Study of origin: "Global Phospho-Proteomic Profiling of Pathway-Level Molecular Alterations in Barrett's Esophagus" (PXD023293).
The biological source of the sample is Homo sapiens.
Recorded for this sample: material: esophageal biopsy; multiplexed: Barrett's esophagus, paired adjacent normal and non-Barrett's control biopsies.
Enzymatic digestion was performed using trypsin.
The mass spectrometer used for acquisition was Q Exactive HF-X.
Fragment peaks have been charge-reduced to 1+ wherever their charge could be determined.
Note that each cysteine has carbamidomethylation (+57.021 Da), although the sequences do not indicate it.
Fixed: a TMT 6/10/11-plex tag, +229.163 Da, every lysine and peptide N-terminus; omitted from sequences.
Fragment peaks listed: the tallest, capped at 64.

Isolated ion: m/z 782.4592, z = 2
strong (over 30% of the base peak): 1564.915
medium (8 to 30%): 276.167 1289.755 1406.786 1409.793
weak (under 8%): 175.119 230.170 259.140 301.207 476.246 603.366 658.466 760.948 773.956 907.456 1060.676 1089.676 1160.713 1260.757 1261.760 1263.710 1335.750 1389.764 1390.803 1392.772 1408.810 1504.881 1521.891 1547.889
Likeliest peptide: AKSTLEAETR
Match probability: 0.90
Alternatives: n/a
Molecular formula: C61[13C]8H120N16[15N]2O22; Calculated monoisotopic mass: 1562.9034 Da; Error: +0.3 ppm; Matched intensity: 15%; Bond coverage: 5 of 9; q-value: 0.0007; Source protein: Desmoplakin (DSP, P15924); Residues: 1839-1848; Measured neutral mass: 1562.904 Da; Order taken from the database: S3-E6, A7-E8
Peak assignments: y1 at 175.119; cleaved tag at 230.170; y2-NH3 at 259.140; y2 at 276.167; b1 at 301.207; y4 at 476.246; b2 at 658.466; y9 at 1263.710